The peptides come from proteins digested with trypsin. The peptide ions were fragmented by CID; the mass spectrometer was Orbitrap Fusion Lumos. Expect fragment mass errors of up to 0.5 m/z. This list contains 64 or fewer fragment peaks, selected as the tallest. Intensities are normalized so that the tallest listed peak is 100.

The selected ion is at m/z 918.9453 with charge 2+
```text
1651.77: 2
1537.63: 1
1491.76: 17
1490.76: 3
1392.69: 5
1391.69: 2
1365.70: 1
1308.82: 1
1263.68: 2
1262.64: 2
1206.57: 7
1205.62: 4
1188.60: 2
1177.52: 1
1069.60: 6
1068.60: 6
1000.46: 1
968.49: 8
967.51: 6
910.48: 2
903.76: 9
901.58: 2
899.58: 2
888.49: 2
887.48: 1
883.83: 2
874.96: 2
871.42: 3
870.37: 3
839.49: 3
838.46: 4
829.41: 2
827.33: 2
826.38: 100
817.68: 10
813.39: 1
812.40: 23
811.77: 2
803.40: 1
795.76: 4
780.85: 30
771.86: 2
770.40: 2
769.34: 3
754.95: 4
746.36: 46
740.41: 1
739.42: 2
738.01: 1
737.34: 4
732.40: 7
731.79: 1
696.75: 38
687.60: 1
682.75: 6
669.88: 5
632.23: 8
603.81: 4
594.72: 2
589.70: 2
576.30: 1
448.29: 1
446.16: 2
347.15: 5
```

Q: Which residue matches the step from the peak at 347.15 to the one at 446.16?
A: A residue mass of 99.07, that of valine (V), matches the observed gap of 99.01.

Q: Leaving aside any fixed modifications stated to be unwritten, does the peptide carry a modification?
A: Yes (a TMT 6/10/11-plex tag on the N-terminus and carbamidomethylation on C12).

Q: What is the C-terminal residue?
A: Alanine, A.

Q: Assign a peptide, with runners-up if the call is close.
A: (+229.16)-AFQYVETHGEVC(+57.02)PA
Estimated probability: 0.99

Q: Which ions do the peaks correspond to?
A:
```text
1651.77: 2 unassigned
1537.63: 1 unassigned
1491.76: 17 unassigned
1490.76: 3 b11
1392.69: 5 unassigned
1391.69: 2 b10
1365.70: 1 unassigned
1308.82: 1 unassigned
1263.68: 2 b9 M+1
1262.64: 2 b9
1206.57: 7 unassigned
1205.62: 4 b8
1188.60: 2 b8-NH3
1177.52: 1 unassigned
1069.60: 6 unassigned
1068.60: 6 b7
1000.46: 1 unassigned
968.49: 8 unassigned
967.51: 6 b6
910.48: 2 unassigned
903.76: 9 unassigned
901.58: 2 unassigned
899.58: 2 unassigned
888.49: 2 unassigned
887.48: 1 unassigned
883.83: 2 unassigned
874.96: 2 unassigned
871.42: 3 unassigned
870.37: 3 y8
839.49: 3 unassigned
838.46: 4 b5
829.41: 2 unassigned
827.33: 2 unassigned
826.38: 100 b12^2
817.68: 10 unassigned
813.39: 1 unassigned
812.40: 23 unassigned
811.77: 2 unassigned
803.40: 1 unassigned
795.76: 4 unassigned
780.85: 30 unassigned
771.86: 2 unassigned
770.40: 2 y7 M+1
769.34: 3 y7
754.95: 4 unassigned
746.36: 46 b11^2
740.41: 1 unassigned
739.42: 2 b4
738.01: 1 unassigned
737.34: 4 unassigned
732.40: 7 unassigned
731.79: 1 unassigned
696.75: 38 b10^2
687.60: 1 unassigned
682.75: 6 unassigned
669.88: 5 unassigned
632.23: 8 y6
603.81: 4 unassigned
594.72: 2 unassigned
589.70: 2 unassigned
576.30: 1 b3
448.29: 1 b2
446.16: 2 y4
347.15: 5 y3
```

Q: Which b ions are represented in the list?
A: b2, b3, b4, b5, b6, b7, b8, b9, b10, b11 and b12.

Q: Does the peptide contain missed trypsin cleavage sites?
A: Missed cleavages: none.

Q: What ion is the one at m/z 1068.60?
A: The identity of the m/z 1068.60 peak is b7: the first 7 residues (AFQYVET), charge 1+.